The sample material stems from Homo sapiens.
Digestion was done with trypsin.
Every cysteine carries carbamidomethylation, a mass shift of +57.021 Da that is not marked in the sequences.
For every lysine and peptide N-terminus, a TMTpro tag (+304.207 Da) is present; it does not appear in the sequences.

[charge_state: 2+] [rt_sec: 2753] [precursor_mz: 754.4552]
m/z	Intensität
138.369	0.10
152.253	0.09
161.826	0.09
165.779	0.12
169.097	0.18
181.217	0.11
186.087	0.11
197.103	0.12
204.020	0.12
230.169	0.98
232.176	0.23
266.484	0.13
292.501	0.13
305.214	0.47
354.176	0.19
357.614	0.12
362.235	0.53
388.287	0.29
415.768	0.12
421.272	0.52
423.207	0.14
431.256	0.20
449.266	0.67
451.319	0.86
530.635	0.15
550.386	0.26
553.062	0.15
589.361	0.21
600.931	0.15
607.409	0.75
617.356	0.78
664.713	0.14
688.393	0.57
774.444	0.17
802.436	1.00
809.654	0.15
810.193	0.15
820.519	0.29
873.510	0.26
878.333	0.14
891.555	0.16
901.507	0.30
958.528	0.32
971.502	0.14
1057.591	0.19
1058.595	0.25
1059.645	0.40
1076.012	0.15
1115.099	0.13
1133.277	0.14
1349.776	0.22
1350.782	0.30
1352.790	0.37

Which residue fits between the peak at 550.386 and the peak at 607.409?
The residue matching the gap of 57.023 is glycine (G), residue mass 57.021.

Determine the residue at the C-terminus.
K, that is, lysine.

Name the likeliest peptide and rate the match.
GSPAANVGVK
Reliability: 0.99

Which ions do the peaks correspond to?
[(169.097, "PA internal"), (186.087, "AN internal"), (305.214, "tag ion"), (354.176, "PAAN internal"), (362.235, "b1"), (421.272, "a2"), (431.256, "b2-H2O"), (449.266, "b2"), (451.319, "y1"), (550.386, "y2"), (589.361, "a4"), (607.409, "y3"), (617.356, "b4"), (688.393, "b5"), (774.444, "a6"), (802.436, "b6"), (820.519, "y5"), (873.510, "a7"), (891.555, "y6"), (901.507, "b7"), (958.528, "b8"), (1057.591, "b9"), (1058.595, "b9 isotope"), (1059.645, "y8")]

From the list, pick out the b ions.
b1, b2, b4, b5, b6, b7, b8 and b9.

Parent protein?
Transthyretin (TTR, O46375, Bos taurus), residues 42 to 51.